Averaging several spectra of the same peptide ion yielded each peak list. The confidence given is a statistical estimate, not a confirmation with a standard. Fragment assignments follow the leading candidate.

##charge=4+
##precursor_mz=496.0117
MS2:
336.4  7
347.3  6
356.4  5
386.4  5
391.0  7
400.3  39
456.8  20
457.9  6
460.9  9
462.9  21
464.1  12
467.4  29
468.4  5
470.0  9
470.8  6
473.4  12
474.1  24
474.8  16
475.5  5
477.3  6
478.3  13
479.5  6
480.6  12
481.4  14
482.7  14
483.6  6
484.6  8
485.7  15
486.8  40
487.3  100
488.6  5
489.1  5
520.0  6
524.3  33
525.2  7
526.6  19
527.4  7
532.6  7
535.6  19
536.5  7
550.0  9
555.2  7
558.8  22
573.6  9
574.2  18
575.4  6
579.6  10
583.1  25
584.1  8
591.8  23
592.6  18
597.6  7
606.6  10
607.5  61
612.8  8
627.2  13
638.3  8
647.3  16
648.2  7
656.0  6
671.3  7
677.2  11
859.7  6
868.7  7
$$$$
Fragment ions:
- 473.4: y4
- 574.2: y5 +T
- 591.8: y11++
- 656.0: y12++ +Q
- 486.8: y13+++ +F
- 524.3: b4
- 671.3: b5 +F
- 400.3: b6++ +Q
- 525.2: b4 isotope
Ranking:
* DRDHFQLGTLSHTLNVK | very high, 99%
Matched intensity: 20%
Bond coverage: 5 of 16

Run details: The sample under study is from Rattus norvegicus. Frag. method: CID. MS2 resolution: low (0.5 m/z tolerance).